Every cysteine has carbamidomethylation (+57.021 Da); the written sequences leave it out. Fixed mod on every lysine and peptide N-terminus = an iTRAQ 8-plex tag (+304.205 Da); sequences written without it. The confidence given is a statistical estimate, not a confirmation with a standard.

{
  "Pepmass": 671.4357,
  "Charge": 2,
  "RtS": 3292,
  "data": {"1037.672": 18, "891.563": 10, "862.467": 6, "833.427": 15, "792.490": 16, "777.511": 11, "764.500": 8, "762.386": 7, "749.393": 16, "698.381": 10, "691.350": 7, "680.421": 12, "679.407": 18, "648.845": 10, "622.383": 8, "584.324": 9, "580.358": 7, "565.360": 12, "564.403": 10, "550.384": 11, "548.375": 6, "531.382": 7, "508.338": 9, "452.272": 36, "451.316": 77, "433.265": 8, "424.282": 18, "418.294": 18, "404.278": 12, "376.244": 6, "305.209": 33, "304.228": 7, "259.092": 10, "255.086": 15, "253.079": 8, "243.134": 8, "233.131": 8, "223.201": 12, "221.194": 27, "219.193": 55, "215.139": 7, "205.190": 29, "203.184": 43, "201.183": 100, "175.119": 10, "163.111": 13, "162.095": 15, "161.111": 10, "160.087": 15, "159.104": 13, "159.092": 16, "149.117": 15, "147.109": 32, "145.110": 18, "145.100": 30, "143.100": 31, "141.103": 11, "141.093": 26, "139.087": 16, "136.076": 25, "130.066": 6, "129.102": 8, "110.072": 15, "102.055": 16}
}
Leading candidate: FLGGLVK (confidence 0.99)
PTMs: only the fixed ones | Formula: C50[13C]14H108N14[15N]2O14 | Calculated monoisotopic mass: 1340.8641 Da | Mass error: -5.4 ppm | Share of listed intensity explained: 19% | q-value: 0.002 | Species: Homo sapiens | Order not shown by the fragments: F1-L2
Assigned peaks: y(1) 451.316 | whole tag 305.209 | a(1) 424.282 | b(4) 679.407 | b(5) 792.490 | b(2) 565.360 | y(5) 777.511 | y(2) 550.384 | b(6) 891.563 | b(3) 622.383

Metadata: Taxonomy: Homo sapiens. Sample conditions: material: uterosacral ligament connective tissue. The digest was prepared with trypsin. The spectra were recorded on Q Exactive.